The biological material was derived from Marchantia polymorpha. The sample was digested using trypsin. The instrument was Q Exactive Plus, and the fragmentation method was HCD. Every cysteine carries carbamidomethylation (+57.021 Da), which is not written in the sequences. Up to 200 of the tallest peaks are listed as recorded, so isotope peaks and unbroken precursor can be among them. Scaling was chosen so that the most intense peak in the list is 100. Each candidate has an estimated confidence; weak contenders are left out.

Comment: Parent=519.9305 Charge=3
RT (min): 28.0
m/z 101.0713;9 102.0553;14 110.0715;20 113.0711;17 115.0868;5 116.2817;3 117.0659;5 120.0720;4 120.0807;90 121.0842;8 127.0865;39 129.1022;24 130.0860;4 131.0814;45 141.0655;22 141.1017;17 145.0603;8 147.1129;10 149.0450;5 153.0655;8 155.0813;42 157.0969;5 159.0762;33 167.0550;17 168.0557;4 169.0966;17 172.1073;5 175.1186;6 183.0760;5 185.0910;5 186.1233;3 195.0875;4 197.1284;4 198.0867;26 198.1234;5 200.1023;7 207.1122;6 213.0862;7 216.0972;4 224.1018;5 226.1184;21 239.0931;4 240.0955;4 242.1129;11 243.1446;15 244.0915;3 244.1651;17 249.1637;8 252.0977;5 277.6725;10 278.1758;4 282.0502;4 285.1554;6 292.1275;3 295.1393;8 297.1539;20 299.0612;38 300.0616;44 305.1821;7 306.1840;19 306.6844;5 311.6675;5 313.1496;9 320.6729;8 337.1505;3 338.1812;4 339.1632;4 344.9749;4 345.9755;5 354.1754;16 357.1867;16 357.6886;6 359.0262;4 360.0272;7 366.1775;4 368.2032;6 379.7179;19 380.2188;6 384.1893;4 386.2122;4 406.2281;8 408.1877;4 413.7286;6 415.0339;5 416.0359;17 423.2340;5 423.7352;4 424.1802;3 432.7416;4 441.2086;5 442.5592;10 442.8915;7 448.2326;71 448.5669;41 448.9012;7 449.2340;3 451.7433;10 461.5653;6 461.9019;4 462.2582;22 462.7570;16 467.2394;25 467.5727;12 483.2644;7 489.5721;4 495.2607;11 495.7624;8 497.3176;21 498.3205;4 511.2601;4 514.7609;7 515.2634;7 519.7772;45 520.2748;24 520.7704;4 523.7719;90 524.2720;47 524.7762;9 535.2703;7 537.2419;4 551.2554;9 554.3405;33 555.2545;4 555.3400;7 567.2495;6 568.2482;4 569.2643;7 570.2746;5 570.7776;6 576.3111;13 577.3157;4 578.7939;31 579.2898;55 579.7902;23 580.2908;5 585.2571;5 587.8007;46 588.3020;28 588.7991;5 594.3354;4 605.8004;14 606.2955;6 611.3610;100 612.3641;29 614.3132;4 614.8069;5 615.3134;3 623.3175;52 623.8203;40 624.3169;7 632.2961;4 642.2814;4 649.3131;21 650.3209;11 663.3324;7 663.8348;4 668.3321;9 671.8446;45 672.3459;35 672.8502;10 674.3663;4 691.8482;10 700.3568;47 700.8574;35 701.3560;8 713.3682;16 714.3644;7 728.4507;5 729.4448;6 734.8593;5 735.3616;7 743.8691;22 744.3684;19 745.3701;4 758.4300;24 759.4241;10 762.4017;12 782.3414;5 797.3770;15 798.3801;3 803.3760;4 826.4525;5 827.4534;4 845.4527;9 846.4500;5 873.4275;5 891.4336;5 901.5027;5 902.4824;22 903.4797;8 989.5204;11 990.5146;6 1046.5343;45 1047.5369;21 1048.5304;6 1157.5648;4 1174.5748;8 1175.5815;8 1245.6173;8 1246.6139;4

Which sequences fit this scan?
ASGPAQGSGSFGGPRPK - secure

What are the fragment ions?
147.1129 = y1; 244.1651 = y2; 497.3176 = y4; 249.1637 = y4++; 554.3405 = y5; 277.6725 = y5++; 611.3610 = y6; 306.1840 = y6++; 758.4300 = y7; 379.7179 = y7++; 845.4527 = y8; 423.2340 = y8++; 902.4824 = y9; 451.7433 = y9++; 989.5204 = y10; 495.2607 = y10++; 1046.5343 = y11; 523.7719 = y11++; 587.8007 = y12++; 1245.6173 = y13; 623.3175 = y13++; 671.8446 = y14++; 448.2326 = y14+++; 700.3568 = y15++; 467.2394 = y15+++; 743.8691 = y16++; 159.0762 = b2; 216.0972 = b3; 313.1496 = b4; 384.1893 = b5; 569.2643 = b7; 129.1022 = y1-H2O; 130.0860 = y1-NH3; 594.3354 = y6-NH3; 514.7609 = y11-H2O++; 1157.5648 = y12-NH3; 578.7939 = y12-H2O++; 579.2898 = y12-NH3++; 614.3132 = y13-H2O++; 614.8069 = y13-NH3++; 663.3324 = y14-NH3++; 691.8482 = y15-NH3++; 734.8593 = y16-H2O++; 735.3616 = y16-NH3++; 141.0655 = b2-H2O; 198.0867 = b3-H2O; 295.1393 = b4-H2O; 366.1775 = b5-H2O; 551.2554 = b7-H2O; 782.3414 = b10-H2O; 131.0814 = a2; 285.1554 = a4; 117.0659 = int. SG-CO; 127.0865 = int. GP-CO; 141.1017 = int. PA-CO; 145.0603 = int. SG; 155.0813 = int. GP; 169.0966 = int. PA; 172.1073 = int. AQ-CO; 200.1023 = int. AQ; 224.1018 = int. SGP-H2O; 226.1184 = int. GPA; 242.1129 = int. SGP; 292.1275 = int. GSF; 297.1539 = int. PAQ; 354.1754 = int. GPAQ; 368.2032 = int. GGPR; 441.2086 = int. PAQGS; 101.0713 = Q immonium; 120.0807 = F immonium; 121.0842 = F immonium isotope; 278.1758 = y5++ isotope; 306.6844 = y6++ isotope; 380.2188 = y7++ isotope; 423.7352 = y8++ isotope; 448.5669 = y14+++ isotope; 448.9012 = y14+++ 2nd isotope; 449.2340 = y14+++ 3rd isotope; 467.5727 = y15+++ isotope; 495.7624 = y10++ isotope; 498.3205 = y4 isotope; 515.2634 = y11-H2O++ isotope; 524.2720 = y11++ isotope; 524.7762 = y11++ 2nd isotope; 555.3400 = y5 isotope; 579.7902 = y12-NH3++ isotope; 580.2908 = y12-NH3++ 2nd isotope; 588.3020 = y12++ isotope; 588.7991 = y12++ 2nd isotope; 612.3641 = y6 isotope; 615.3134 = y13-NH3++ isotope; 623.8203 = y13++ isotope; 624.3169 = y13++ 2nd isotope; 663.8348 = y14-NH3++ isotope; 672.3459 = y14++ isotope; 672.8502 = y14++ 2nd isotope; 700.8574 = y15++ isotope; 701.3560 = y15++ 2nd isotope; 744.3684 = y16++ isotope; 846.4500 = y8 isotope; 903.4797 = y9 isotope; 1047.5369 = y11 isotope; 1246.6139 = y13 isotope